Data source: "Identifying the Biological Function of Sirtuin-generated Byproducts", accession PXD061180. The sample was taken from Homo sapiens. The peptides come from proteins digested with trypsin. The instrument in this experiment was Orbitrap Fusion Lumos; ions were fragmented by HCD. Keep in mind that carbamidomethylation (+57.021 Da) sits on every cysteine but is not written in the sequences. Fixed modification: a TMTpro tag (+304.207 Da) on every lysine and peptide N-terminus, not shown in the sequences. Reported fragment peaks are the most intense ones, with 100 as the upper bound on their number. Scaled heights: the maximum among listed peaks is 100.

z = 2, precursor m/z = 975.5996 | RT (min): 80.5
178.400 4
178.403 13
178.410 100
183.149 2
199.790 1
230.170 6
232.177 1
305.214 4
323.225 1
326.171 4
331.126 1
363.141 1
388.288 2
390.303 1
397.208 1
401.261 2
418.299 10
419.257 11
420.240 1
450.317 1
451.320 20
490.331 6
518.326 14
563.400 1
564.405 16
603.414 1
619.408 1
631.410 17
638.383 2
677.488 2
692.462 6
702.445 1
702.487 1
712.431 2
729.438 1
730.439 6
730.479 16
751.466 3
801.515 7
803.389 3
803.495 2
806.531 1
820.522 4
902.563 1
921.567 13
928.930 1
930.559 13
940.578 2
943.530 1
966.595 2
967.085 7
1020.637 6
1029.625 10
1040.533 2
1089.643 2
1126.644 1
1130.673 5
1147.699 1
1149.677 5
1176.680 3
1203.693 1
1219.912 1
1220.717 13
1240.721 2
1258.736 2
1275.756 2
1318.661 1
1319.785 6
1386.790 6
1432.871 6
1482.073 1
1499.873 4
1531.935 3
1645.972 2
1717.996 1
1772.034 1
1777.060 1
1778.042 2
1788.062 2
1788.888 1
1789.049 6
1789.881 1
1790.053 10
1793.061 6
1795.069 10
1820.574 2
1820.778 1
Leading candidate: NVLVAEVTQQLK (secure)
PTMs: only the fixed ones | Calculated monoisotopic mass: 1949.1807 Da | Precursor error: +2.0 ppm | Share of listed intensity explained: 49% | Bonds covered: 11 of 11 | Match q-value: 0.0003 | Protein match: Cullin-3 (CUL3, Q13618) | Termini: one end was not made by the enzyme | Order not shown by the fragments: none
Labelled peaks:
m/z 451.320: y1
m/z 631.410: b3
m/z 564.405: y2
m/z 730.479: b4
m/z 518.326: b2
m/z 921.567: y5
m/z 1220.717: y8
m/z 930.559: b6
m/z 419.257: b1
m/z 1029.625: b7
m/z 801.515: b5
m/z 967.085: p-NH3²⁺
m/z 692.462: y3
m/z 1319.785: y9
m/z 1386.790: b10
m/z 1020.637: y6
m/z 1432.871: y10
m/z 490.331: a2
m/z 1149.677: y7
m/z 1130.673: b8
m/z 1499.873: b11
m/z 305.214: cleaved tag
m/z 820.522: y4
m/z 1531.935: y11
m/z 1258.736: b9
m/z 966.595: p-H2O²⁺
m/z 803.495: y4-NH3
m/z 1240.721: b9-H2O
m/z 702.487: a4
m/z 902.563: a6
m/z 1203.693: y8-NH3
m/z 603.414: a3